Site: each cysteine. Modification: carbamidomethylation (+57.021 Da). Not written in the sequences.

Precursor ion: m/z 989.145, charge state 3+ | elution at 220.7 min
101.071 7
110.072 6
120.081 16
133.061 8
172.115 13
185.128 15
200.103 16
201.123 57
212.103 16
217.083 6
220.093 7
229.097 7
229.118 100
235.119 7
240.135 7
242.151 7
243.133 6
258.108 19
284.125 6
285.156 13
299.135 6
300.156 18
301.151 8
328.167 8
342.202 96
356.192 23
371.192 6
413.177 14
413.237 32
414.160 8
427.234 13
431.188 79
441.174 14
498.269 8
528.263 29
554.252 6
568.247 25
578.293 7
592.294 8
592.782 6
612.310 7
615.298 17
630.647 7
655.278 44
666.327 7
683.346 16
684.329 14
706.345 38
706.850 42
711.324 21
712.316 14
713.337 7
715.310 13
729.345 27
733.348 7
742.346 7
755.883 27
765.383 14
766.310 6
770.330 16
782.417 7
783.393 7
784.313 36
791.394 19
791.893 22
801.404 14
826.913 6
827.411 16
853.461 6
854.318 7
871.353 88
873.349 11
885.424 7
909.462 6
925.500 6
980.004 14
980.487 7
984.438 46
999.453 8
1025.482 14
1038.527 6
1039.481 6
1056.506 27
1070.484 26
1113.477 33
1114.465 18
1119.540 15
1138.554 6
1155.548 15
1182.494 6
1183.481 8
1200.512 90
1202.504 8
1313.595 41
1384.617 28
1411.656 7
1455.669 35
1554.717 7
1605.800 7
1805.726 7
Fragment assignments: y(1) = 133.061, y(2) = 220.093, y(4) = 431.188, y(5) = 568.247, y(6) = 655.278, y(8) = 871.353, y(9) = 984.438, y(10) = 1113.477, y(11) = 1200.512, y(12) = 1313.595, y(14) = 1455.669, b(2) = 229.118, b(3) = 342.202, b(4) = 413.237, b(5) = 528.263, b(6) = 615.298, b(7) = 729.345, b(10) = 1056.506, y(4)-H2O = 413.177, y(4)-NH3 = 414.160, y(7)-H2O = 766.310, y(8)-NH3 = 854.318, y(11)-H2O = 1182.494, y(11)-NH3 = 1183.481, b(7)-H2O = 711.324, b(7)-NH3 = 712.316, b(10)-NH3 = 1039.481, b(11)-NH3 = 1138.554, a(2) = 201.123, int. IA = 185.128, int. NP = 212.103, int. SE = 217.083, int. HP = 235.119, int. AVA = 242.151, int. EI = 243.133, int. VAN = 285.156, int. SNP = 299.135, int. IAD = 300.156, int. PMV = 328.167, int. VANA = 356.192, int. PMVV = 427.234, int. SESH = 441.174, imm. H = 110.072
Call: DLIADSNPMVVANAVAALSEISESHPNSN (0.99)
Modified residues: none
Elemental formula: C124H201N35O47S
Calculated mass: 2964.4135 Da
Bond coverage: 18 of 28
Taxon: Homo sapiens
Measured neutral mass: 2964.413 Da

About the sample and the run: Sample species: Homo sapiens. Recorded for this sample: material: formalin-fixed paraffin-embedded tumor tissue; clinical group: diffuse large B-cell lymphoma; mixed: patient tumor and super-SILAC cell line standard; extract: tryptic peptides, strong anion exchange fractionation. For these spectra the fragmentation method was HCD.